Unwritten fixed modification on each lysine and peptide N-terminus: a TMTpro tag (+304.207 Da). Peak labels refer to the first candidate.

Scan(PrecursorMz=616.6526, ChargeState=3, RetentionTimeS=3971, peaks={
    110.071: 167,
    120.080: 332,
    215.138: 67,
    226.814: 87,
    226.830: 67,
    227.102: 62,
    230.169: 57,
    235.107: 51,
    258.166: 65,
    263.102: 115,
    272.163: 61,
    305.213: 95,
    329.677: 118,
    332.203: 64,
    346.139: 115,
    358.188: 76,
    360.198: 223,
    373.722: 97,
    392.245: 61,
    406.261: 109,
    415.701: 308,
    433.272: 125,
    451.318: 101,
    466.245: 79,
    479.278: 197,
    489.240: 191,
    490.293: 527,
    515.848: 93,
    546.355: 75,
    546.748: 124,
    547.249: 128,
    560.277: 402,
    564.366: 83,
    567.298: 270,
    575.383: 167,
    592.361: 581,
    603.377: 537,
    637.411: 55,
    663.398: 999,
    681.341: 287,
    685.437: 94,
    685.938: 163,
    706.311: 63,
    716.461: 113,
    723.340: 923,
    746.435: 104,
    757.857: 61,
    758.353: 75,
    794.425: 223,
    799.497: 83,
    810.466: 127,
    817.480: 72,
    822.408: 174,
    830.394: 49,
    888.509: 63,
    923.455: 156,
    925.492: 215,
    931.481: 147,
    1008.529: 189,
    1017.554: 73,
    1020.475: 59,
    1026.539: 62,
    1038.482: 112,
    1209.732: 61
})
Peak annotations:
m/z 360.198: y3+ +GQR
m/z 489.240: y4+ +E
m/z 560.277: y5+ +A
m/z 723.340: y6+ +Y
m/z 822.408: y7+ +V
m/z 923.455: y8+ +T
m/z 1038.482: y9+ +D
m/z 392.245: b1+ +S
m/z 479.278: b2+ +S
m/z 592.361: b3+ +L
m/z 663.398: b4+ +A
m/z 810.466: b5+ +F
m/z 925.492: b6+ +D
m/z 1026.539: b7+ +T
m/z 706.311: y6-NH3+
m/z 1020.475: y9-H2O+
m/z 1008.529: b7-H2O+
m/z 564.366: a3+
m/z 235.107: internal YA
m/z 263.102: internal FD
m/z 120.080: imm(F)
m/z 305.213: whole tag
Sequences that fit:
1. SSLAFDTVYAEGQR 99%
Modifications: only the fixed ones | Calculated monoisotopic mass: 1846.9386 Da | Intensity explained: 50% | Cleavages seen: 11 of 13 | Order not shown by the fragments: G12-R14
Probable second peptide in the scan: QGLITLQDDELHINPAHSR [z=4] - b2+ 490.293, y5+ 567.298, b3+ 603.377, y6+ 681.341, b4+ 716.461, y7+ 794.425, y8+ 931.481

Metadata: Source species: Bdellovibrio bacteriovorus HD100. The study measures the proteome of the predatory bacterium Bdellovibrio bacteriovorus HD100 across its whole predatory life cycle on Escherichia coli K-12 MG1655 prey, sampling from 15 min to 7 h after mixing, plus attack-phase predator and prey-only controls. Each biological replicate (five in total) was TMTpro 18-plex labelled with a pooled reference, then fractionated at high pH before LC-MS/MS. Sample details: strain: HD100 and K-12 MG1655; material: cell pellet; genotype: wild type; medium: Ca/HEPES buffer. Digested with trypsin. MS instrument: Orbitrap Fusion Lumos.